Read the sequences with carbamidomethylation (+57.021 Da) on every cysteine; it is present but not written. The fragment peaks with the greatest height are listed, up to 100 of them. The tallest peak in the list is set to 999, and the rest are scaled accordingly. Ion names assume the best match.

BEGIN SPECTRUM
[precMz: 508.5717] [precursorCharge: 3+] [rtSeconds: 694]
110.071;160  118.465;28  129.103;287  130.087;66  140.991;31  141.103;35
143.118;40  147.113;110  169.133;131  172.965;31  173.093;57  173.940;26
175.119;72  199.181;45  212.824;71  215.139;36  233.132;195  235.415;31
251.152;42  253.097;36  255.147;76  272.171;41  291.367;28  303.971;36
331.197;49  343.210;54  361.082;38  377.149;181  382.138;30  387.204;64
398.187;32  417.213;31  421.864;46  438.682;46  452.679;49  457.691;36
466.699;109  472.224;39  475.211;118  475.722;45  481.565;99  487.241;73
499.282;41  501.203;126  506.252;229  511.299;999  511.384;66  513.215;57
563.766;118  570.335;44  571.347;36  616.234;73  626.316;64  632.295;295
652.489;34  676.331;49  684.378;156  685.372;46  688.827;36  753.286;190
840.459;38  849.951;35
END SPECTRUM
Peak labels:
511.299,y5
632.295,y11++
506.252,y9++
233.132,a2
110.071,imm(H)
501.203,internal-DNRD
563.766,y10++
255.147,y2-NH3
487.241,prec-CH4SO+++
175.119,y1
513.215,b4
343.210,y3
421.864,y11+++
251.152,internal-LH
272.171,y2
398.187,b3
Peptide call: M[Oxidation]LHDNRDDPAAPR
Conf.: almost certain
Precursor error: -0.9 ppm; Share of listed intensity explained: 47%; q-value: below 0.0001; From protein: PDZ and LIM domain protein 3 (Pdlim3, O70209)

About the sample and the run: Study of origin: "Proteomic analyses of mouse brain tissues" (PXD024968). This sample is of Mus musculus origin. The study examines brain proteome changes in a creatine transporter (Slc6a8) knockout mouse model of creatine transporter deficiency and the effect of intranasal dodecyl creatine ester treatment. Label-free proteomics was done on cortex, hippocampus, cerebellum, brain stem and muscle from wild-type, vehicle-treated knockout and treated knockout mice (8 per group). This run set holds vehicle-treated knockout and wild-type mice. The peptides result from digestion with trypsin. MS2 spectra: HCD, acquired on Q Exactive HF.